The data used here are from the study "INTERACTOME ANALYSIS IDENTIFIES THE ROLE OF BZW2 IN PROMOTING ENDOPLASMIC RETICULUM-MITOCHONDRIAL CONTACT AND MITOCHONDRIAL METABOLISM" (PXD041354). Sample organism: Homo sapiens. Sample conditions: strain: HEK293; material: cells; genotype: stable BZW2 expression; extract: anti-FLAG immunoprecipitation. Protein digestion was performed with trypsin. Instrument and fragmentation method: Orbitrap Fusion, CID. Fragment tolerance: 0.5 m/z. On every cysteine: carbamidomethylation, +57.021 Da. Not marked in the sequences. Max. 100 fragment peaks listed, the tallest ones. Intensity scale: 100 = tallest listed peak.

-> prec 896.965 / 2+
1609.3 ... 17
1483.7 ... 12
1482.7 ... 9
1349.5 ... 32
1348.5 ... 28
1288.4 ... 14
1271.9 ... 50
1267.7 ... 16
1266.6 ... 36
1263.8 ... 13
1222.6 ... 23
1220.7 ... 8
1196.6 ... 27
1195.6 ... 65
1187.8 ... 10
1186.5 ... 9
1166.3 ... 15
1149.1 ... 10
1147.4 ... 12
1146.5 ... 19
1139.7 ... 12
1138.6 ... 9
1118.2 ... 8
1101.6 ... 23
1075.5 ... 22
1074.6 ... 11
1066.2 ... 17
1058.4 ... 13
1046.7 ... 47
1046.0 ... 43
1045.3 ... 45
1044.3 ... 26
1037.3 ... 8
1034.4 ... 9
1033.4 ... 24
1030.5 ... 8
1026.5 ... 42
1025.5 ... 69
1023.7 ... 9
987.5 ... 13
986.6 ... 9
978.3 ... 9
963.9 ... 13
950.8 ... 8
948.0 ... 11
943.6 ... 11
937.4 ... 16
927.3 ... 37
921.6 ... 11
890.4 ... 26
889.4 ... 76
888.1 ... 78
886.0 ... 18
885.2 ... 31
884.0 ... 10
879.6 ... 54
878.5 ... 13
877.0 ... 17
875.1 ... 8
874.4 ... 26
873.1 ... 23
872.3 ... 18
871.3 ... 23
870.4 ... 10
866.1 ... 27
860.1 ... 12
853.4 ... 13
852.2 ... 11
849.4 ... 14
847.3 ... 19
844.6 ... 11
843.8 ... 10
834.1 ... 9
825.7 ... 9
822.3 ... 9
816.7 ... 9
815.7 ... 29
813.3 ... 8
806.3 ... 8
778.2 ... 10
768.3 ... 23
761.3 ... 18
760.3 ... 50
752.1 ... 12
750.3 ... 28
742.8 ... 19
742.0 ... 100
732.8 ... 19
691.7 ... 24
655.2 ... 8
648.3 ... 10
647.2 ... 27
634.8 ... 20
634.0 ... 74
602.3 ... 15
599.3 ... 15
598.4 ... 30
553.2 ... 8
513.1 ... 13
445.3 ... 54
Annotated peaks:
y3 or y7++: 445.3
y10++ or b5: 598.4
y11++: 634.0
y5: 647.2
y5 M+1: 648.3
b6: 655.2
y13++: 742.0
b7-H2O: 750.3
y6: 760.3
y6 M+1: 761.3
b7: 768.3
parent-H2O++: 888.1
y7: 889.4
y7 M+1: 890.4
y8: 1025.5
y8 M+1: 1026.5
b9: 1033.4
b9 M+1: 1034.4
y9: 1138.6
b10: 1146.5
b10 M+1: 1147.4
y10: 1195.6
y10 M+1: 1196.6
y11: 1266.6
y11 M+1: 1267.7
b12: 1348.5
y13: 1482.7
Putative IDs:
  YFTDAGLK[Label:13C(6)15N(2)]ELSDFLR[Label:13C(6)15N(4)], firm
Chemical formula: C70[13C]12H123N13[15N]6O25
Calculated mass: 1791.9162 Da
Bond coverage: 9 of 14
Protein: eIF5-mimic protein 1 (BZW2, Q9Y6E2)
Residues: 233-247
Organism: Homo sapiens
Measured neutral mass: 1791.915 Da